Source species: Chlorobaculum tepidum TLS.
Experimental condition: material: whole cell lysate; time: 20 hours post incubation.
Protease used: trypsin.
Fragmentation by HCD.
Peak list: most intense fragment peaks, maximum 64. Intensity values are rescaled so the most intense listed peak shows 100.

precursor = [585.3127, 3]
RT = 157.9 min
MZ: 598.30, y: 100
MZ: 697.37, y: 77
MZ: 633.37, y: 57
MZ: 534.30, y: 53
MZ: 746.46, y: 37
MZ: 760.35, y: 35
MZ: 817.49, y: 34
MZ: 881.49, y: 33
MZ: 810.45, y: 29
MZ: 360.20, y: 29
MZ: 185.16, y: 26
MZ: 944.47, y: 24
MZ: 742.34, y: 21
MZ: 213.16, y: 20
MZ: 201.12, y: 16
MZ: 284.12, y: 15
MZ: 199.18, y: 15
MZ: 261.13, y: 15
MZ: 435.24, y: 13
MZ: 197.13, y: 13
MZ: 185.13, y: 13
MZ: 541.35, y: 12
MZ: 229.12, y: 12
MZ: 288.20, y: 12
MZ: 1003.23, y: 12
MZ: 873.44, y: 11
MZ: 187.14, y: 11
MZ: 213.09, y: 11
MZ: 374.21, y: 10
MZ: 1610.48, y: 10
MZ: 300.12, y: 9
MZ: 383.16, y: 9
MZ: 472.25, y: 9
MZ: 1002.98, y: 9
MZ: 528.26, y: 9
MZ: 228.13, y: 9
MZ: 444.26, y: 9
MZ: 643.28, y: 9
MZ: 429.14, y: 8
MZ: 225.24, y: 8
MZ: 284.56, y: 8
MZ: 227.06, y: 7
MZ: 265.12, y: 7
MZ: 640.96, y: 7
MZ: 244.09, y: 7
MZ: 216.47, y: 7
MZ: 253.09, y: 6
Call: VIM[+15.9949]PDSTIALVYM[+15.9949]LR
Confidence in the match: firm, 99%
Competing matches: nothing close
Formula: C78H132N18O23S2; Monoisotopic mass: 1752.9154 Da; Backbone bonds with an ion: 9 of 14; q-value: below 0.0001
Explained peaks:
ion	m/z
y4	598.30
y5	697.37
y5-CH4SO	633.37
y4-CH4SO	534.30
y6-CH4SO	746.46
b7	760.35
y7-CH4SO	817.49
y7	881.49
y6	810.45
b3	360.20
a2	185.16
b9	944.47
b7-H2O	742.34
b2	213.16
int(IM[+15.9949])	261.13
y3	435.24
int(IA)	185.13
y2	288.20
b8	873.44
int(PD)	213.09
int(PDS)	300.12